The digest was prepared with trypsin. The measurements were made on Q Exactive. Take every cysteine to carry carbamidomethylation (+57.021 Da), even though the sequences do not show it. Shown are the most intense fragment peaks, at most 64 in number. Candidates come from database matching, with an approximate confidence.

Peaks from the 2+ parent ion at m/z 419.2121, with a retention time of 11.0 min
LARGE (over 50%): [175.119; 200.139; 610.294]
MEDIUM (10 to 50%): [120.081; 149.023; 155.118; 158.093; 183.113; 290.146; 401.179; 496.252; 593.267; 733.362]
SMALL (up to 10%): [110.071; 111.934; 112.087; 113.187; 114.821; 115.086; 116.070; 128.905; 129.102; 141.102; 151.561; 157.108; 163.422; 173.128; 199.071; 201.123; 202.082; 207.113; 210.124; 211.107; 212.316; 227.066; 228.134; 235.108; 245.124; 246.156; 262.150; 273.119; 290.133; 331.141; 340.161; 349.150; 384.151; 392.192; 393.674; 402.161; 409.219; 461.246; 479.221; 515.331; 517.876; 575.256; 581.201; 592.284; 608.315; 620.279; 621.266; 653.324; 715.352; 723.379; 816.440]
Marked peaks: [(175.119, "y1"), (262.150, "y2"), (409.219, "y3"), (496.252, "y4"), (610.294, "y5"), (723.379, "y6"), (228.134, "b2"), (157.108, "y1-H2O"), (158.093, "y1-NH3"), (245.124, "y2-NH3"), (392.192, "y3-NH3"), (479.221, "y4-NH3"), (592.284, "y5-H2O"), (593.267, "y5-NH3"), (210.124, "b2-H2O"), (211.107, "b2-NH3"), (200.139, "a2"), (202.082, "int NS"), (207.113, "int SF-CO"), (235.108, "int SF"), (331.141, "int NSF-H2O"), (349.150, "int NSF"), (112.087, "imm. R-NH3"), (120.081, "imm. F")]
First choice: NINSFSR, probable
PTMs: none
Formula: C35H56N12O12
Share of listed intensity explained: 63%
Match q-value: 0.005
Stretches of unproven order: none